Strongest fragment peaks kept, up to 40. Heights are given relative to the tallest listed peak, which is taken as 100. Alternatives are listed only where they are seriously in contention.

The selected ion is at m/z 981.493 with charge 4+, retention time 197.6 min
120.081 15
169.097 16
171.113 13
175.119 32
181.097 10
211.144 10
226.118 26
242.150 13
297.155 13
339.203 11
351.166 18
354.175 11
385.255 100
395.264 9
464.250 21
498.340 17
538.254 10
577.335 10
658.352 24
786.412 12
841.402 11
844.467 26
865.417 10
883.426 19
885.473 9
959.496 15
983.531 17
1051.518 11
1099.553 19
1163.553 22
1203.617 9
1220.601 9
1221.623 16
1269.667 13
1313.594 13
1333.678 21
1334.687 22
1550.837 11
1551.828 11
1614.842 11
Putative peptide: GLVGGQEEASQEAGLPAGAGPSPTFPALGIGM(ox)DSC(cam)VIPLR, 90%
PTMs: oxidation on M32 and carbamidomethylation on C35
Molecular formula: C169H272N46O57S2
Calculated monoisotopic mass: 3921.9241 Da
Matched intensity: 63%
Cleavages seen: 10 of 39
Protein match: Selenide, water dikinase 2 (SEPHS2, Q99611)
Location: 88-127
Peak identities:
  175.119 y1+
  385.255 y3+
  498.340 y4+
  844.467 y7+
  959.496 y8+
  1163.553 y10+
  1614.842 y15+
  171.113 b2+
  841.402 b9+
  1313.594 b14+
  1099.553 y10-CH4SO+
  1269.667 y12-CH4SO+
  1550.837 y15-CH4SO+
  169.097 internal-PA
  211.144 internal-LP
  226.118 internal-PAG
  242.150 internal-AGL
  297.155 internal-PAGA
  339.203 internal-AGLP
  354.175 internal-PAGAG
  120.081 F immonium
  1551.828 y15-CH4SO+ isotope

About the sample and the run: Taxonomy: Homo sapiens. The sample: material: breast tumour tissue (FFPE) spiked with super-SILAC mix. The sample was digested using trypsin. Fragmentation used: HCD.